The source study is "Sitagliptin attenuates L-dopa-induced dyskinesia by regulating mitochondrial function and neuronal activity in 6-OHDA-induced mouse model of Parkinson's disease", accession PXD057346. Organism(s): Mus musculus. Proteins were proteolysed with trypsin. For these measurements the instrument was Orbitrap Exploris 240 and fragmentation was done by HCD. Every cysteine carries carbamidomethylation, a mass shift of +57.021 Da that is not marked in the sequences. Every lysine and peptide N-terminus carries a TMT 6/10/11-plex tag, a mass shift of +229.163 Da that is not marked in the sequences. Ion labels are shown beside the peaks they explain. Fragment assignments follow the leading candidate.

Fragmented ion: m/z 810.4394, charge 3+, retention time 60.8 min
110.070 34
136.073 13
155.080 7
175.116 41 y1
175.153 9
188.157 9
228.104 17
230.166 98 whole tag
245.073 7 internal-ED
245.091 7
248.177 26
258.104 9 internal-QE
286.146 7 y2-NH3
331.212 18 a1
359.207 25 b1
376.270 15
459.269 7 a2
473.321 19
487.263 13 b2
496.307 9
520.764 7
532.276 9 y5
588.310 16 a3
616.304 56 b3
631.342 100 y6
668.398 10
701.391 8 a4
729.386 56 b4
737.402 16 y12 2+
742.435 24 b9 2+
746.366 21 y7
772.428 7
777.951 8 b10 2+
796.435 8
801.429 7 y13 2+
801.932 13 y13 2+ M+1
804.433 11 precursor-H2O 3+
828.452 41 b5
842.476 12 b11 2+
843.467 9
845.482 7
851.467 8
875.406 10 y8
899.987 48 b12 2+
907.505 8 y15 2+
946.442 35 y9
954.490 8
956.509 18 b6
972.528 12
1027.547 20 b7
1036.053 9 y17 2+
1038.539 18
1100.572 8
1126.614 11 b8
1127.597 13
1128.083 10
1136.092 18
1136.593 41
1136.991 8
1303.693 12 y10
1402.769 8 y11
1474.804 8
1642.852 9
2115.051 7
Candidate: EQELVQAVKAEDVGTAQR [0.99]
Modified residues: only the fixed ones | Backbone bonds with an ion: 14 of 17 | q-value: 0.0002 | Residues whose order the peaks leave open: G14-Q17